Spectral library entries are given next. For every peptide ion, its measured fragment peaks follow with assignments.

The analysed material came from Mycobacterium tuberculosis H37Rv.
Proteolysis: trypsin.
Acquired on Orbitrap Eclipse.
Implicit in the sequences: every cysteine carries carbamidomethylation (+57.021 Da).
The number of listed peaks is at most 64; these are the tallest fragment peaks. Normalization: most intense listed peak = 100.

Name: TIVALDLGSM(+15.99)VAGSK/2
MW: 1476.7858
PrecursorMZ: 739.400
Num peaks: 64
120.081 16
127.087 12
129.102 18 y1-H2O+
136.075 14
171.113 16
172.072 10
175.119 24
181.665 24
183.149 20
187.144 100 a2+
199.180 11
215.139 66 b2+
239.176 14
269.124 17
284.197 26 IVA internal
314.208 37 b3+
316.131 30
317.130 11
326.194 9
330.192 100
362.204 15 y4+
367.235 11 b4-H2O+
385.246 15 b4+
429.212 13
457.254 15
461.273 11 y5+
464.248 41
504.246 12
517.275 12
535.284 9
541.257 14
548.275 15
579.274 29
674.351 10
678.353 10
679.341 19
688.366 34 y8-CH4SO+
695.337 10 y7+
752.361 35 y8+
801.449 9 y9-CH4SO+
806.398 13
828.426 20
837.410 18
846.432 11
847.447 12
865.450 27 y9+
866.439 11
916.470 32 y10-CH4SO+
934.470 11
935.466 16
980.468 34 y10+
1017.489 27
1029.556 15 y11-CH4SO+
1031.534 26
1032.529 30
1048.552 11
1081.511 26
1093.536 10
1095.546 33
1100.600 22 y12-CH4SO+
1161.626 11
1164.599 25 y12+
1199.673 14
1263.665 12 y13+
Estimated confidence: 0.99

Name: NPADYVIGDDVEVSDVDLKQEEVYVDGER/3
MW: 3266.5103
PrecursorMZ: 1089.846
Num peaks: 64
129.102 12
136.075 16 Imm-Y
175.119 16 y1+
181.657 13
185.091 4
187.107 5 VS internal
195.076 12 b2-NH3+
212.103 15 b2+
215.102 6 DV internal
224.102 4
229.119 6 VE internal
235.143 6
265.129 4 b3-H2O+
266.113 11 b3-NH3+
279.097 4 DY internal
280.165 4
283.140 6 b3+
284.124 28 PAD internal
288.083 7 GDD internal
298.176 6
302.136 4 VSD internal
330.191 100
341.146 5
344.150 6 y3-NH3+
350.138 6 ADY internal
359.159 9
361.183 49 y3+
362.181 6
364.116 9
378.169 6 DYV internal
380.157 5 b4-H2O+
381.140 13 b4-NH3+
387.150 10 QEE internal
398.167 19 b4+
401.172 5
419.196 6
447.188 7 PADY internal
457.254 18
468.218 4
476.210 7 y4+
499.261 4
516.205 10
517.277 4
518.269 6
530.246 5
533.239 7 a5+
544.207 5 b5-NH3+
546.254 8 PADYV internal
561.235 4 b5+
575.279 4 y5+
615.267 7
738.343 15 y6+
739.336 5
837.417 9 y7+
897.430 4 y15++
966.446 9 y8+
1095.493 16 y9+
1205.548 6 y10-H2O+
1206.523 5 y10-NH3+
1223.556 16 y10+
1351.659 12 y11+
1365.616 4
1464.722 9 y12+
1579.757 4 y13+
Estimated confidence: 0.99

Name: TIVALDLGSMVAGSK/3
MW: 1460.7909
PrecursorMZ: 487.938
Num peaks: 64
110.071 32
120.081 19
129.102 30 y1-H2O+
130.086 16 y1-NH3+
136.075 11
143.118 23
147.113 17 y1+
147.662 23
149.097 10
157.134 13
169.133 15
171.113 16
173.129 11
175.119 26
185.165 17
187.144 100 a2+
197.129 12 b2-H2O+
201.125 10
213.150 13
215.139 34 b2+
217.134 21
223.156 25
245.130 13
251.152 21
276.066 19
291.167 19 y3+
300.156 11 ALD internal
314.209 18 b3+
362.205 44 y4+
375.134 12
385.246 16 b4+
394.719 17
399.225 20 VALD internal
427.719 19
438.244 68
455.762 21
461.274 37 y5+
518.275 25
541.263 9
561.301 9
592.315 28 y6+
593.344 11
613.362 14 b6+
631.359 50
640.339 10
644.267 21
658.361 27
660.374 26
679.348 23 y7+
718.356 16 y8-H2O+
723.367 16
724.369 22
736.368 53 y8+
757.354 13
772.456 11
773.460 21
778.428 57
828.386 13
837.458 17
849.455 12 y9+
854.430 28
875.481 21
946.459 11
964.480 13 y10+
Estimated confidence: 0.99